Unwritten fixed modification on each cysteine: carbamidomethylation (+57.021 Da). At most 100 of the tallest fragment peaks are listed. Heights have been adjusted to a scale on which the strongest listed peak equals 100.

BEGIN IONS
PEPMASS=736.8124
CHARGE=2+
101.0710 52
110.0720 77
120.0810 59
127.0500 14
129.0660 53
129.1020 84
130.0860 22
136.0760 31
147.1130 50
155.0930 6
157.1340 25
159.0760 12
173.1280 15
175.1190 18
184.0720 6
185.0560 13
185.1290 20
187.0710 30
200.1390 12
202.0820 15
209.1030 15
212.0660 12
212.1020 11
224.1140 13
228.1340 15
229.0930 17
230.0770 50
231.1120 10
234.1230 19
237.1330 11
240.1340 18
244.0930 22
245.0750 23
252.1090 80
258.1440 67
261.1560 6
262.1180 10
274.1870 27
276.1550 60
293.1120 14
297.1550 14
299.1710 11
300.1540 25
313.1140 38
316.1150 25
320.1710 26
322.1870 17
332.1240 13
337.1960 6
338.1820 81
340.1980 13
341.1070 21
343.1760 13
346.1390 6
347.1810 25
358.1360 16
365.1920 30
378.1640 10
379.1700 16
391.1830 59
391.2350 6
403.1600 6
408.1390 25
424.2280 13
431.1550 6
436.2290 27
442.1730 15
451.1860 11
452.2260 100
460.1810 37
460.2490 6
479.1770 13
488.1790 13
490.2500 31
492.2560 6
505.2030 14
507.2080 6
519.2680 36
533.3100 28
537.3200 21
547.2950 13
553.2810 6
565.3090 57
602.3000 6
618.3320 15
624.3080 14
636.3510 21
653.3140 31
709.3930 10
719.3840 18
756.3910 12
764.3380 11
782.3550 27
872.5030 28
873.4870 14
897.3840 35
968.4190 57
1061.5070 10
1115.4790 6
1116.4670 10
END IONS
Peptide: GADNFADEYVDEK [0.99]
Monoisotopic mass: 1471.6103 Da; Precursor error: -0.0 ppm; Species: Neurospora crassa
Annotated peaks: 101.0710 (a2); 120.0810 (F immonium); 129.0660 (b2); 129.1020 (y1-H2O); 130.0860 (y1-NH3); 136.0760 (Y immonium); 147.1130 (y1); 244.0930 (b3); 258.1440 (y2-H2O); 276.1550 (y2); 316.1150 (int. ADE); 341.1070 (b4-NH3); 358.1360 (b4); 378.1640 (int. YVD); 391.1830 (y3); 408.1390 (int. DEY); 479.1770 (int. ADEY); 488.1790 (b5-NH3); 490.2500 (y4); 505.2030 (b5); 507.2080 (int. DEYV); 653.3140 (y5); 764.3380 (y6-H2O); 782.3550 (y6); 897.3840 (y7); 968.4190 (y8); 1115.4790 (y9)

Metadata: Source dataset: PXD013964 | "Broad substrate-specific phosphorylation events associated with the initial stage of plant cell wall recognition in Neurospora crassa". The sample was sourced from Neurospora crassa. Conditions of this sample: strain: FGSC 2489; genotype: wild type; medium: Vogel's salts, pre-grown on 2% sucrose; treatment: glucomannodextrins; dose: 2 mM; time: 2 minute. Digested with trypsin. Instrument = Q Exactive.